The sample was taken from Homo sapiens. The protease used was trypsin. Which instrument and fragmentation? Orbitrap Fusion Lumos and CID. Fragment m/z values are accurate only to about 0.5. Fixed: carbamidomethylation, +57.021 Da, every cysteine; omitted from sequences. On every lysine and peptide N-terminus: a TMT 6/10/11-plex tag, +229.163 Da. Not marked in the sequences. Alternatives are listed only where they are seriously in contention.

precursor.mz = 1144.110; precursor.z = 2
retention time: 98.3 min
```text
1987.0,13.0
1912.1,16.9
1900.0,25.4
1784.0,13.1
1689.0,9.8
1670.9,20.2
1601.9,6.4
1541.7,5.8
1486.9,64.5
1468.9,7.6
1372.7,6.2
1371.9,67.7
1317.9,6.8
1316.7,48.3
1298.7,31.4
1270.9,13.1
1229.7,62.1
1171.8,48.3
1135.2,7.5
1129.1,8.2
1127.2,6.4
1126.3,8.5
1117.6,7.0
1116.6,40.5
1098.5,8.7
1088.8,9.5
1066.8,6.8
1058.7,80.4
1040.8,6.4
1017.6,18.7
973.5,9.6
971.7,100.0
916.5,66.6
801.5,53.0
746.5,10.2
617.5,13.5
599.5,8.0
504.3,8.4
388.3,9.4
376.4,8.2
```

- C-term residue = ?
  Lysine, written K.

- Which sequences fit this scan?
  ASPNSDDTVLSPQELQK
How sure: 0.99

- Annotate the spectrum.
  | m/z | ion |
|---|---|
| 376.4 | y1 |
| 504.3 | y2 |
| 617.5 | y3 |
| 746.5 | y4 |
| 971.7 | y6 |
| 1058.7 | y7 |
| 1171.8 | y8 |
| 1270.9 | y9 |
| 1371.9 | y10 |
| 1486.9 | y11 |
| 1601.9 | y12 |
| 1689.0 | y13 |
| 1900.0 | y15 |
| 1987.0 | y16 |
| 388.3 | b2 |
| 801.5 | b6 |
| 916.5 | b7 |
| 1017.6 | b8 |
| 1116.6 | b9 |
| 1229.7 | b10 |
| 1316.7 | b11 |
| 1541.7 | b13 |
| 1670.9 | b14 |
| 1784.0 | b15 |
| 1912.1 | b16 |
| 1040.8 | y7-H2O |
| 1468.9 | y11-H2O |
| 1098.5 | b9-H2O |
| 1298.7 | b11-H2O |
| 599.5 | b4 or y3-H2O |
| 1135.2 | precursor-H2O^2+ |
| 1117.6 | b9 isotope |
| 1317.9 | b11 isotope |

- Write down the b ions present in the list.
  b2, b6, b7, b8, b9, b10, b11, b13, b14, b15 and b16.

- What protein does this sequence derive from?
  Armadillo repeat-containing X-linked protein 3 (ARMCX3, Q9UH62), residues 109 to 125.

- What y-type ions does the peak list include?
  y1, y2, y3, y4, y6, y7, y8, y9, y10, y11, y12, y13, y15 and y16.